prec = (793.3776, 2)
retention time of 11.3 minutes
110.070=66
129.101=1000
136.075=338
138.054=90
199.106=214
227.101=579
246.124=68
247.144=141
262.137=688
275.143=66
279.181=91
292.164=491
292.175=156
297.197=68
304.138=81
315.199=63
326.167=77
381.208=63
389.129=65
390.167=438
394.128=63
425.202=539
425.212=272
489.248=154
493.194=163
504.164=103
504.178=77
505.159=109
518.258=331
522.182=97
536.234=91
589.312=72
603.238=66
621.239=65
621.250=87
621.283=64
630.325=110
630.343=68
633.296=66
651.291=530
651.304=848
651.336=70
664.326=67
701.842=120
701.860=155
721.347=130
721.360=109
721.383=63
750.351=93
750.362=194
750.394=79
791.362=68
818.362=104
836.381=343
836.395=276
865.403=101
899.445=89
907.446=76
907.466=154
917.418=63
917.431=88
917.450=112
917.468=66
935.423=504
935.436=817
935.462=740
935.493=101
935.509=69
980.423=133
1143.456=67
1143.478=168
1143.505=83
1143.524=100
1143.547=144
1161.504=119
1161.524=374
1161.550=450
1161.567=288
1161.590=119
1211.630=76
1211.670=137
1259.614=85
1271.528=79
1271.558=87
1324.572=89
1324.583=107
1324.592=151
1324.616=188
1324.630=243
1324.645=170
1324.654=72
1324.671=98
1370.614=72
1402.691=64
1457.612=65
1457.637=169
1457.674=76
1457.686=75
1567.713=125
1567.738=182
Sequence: KSVQYDDVPEYKD
Confidence: very high
Other contenders: none in contention
PTMs: none; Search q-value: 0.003; Taxon: Homo sapiens
Peak annotations: 136.075: immonium Y | 199.106: b2-NH3 | 262.137: y2 | 297.197: b3-H2O | 315.199: b3 | 326.167: int VPE | 390.167: int PEY | 425.202: y3 | 493.194: int YDDV | 518.258: int PEYK | 522.182: int QYDD | 536.234: y4-H2O | 633.296: y5-H2O | 651.304: y5 | 721.347: b6 | 750.362: y6 | 818.362: b7-H2O | 836.381: b7 | 865.403: y7 | 907.446: a8 | 917.431: b8-H2O | 935.436: b8 | 980.423: y8 | 1143.478: y9 | 1143.524: b10-H2O | 1161.550: b10 | 1271.528: y10 | 1324.616: b11 | 1370.614: y11 | 1457.637: y12

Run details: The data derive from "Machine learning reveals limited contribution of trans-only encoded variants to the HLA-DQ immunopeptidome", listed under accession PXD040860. Material from Homo sapiens was analysed. Sample conditions: run type: fraction series; strain: IHW09084; material: HLA-homozygous B lymphoblastoid cells; medium: RPMI with 15% fetal bovine serum and sodium pyruvate; extract: HLA-DQ-bound peptides (SPVL3 antibody affinity eluate); fraction: RP-HPLC fraction 18. The samples were not digested with a protease. Instrument used: TripleTOF 5600.